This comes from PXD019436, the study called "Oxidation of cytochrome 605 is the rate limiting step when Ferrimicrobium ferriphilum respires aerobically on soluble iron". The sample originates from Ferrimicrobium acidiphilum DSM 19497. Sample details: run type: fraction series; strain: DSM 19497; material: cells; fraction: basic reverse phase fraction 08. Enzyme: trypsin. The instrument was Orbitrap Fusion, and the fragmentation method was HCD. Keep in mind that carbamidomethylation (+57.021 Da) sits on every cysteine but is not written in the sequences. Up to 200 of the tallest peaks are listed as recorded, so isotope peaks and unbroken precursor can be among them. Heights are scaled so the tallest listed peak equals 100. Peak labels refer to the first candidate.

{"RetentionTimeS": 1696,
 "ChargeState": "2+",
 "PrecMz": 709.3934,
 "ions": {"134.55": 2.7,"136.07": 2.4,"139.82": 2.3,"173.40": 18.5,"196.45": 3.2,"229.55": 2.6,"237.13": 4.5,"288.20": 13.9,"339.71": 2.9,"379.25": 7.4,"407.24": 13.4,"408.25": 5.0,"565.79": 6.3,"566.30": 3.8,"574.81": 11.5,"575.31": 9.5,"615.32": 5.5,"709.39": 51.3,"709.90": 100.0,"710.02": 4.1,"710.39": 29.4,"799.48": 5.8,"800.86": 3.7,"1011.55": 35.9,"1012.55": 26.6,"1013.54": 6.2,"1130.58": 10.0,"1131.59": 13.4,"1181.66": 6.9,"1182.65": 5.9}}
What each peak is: [(237.13, "int VH"), (288.20, "y2"), (379.25, "a4"), (407.24, "b4"), (408.25, "b4 M+1"), (565.79, "b11(2+)"), (566.30, "b11(2+) M+1"), (574.81, "y10(2+)"), (575.31, "y10(2+) M+1"), (709.39, "p(2+)"), (799.48, "y7"), (1011.55, "y9"), (1012.55, "y9 M+1"), (1130.58, "b11"), (1131.59, "y10-17")]
ID: VAVHPDISPVDLR
Conf.: probable, 90%
Alternative assignments: none found
Modifications: none
Elemental formula: C63H104N18O19
Error: -0.2 ppm
Explained intensity: 53%
Protein: AAA ATPase forming ring-shaped complexes (mpa, A0A0D8FXC0)
Order not shown by the fragments: V1-V3, P5-D6, I7-D11, L12-R13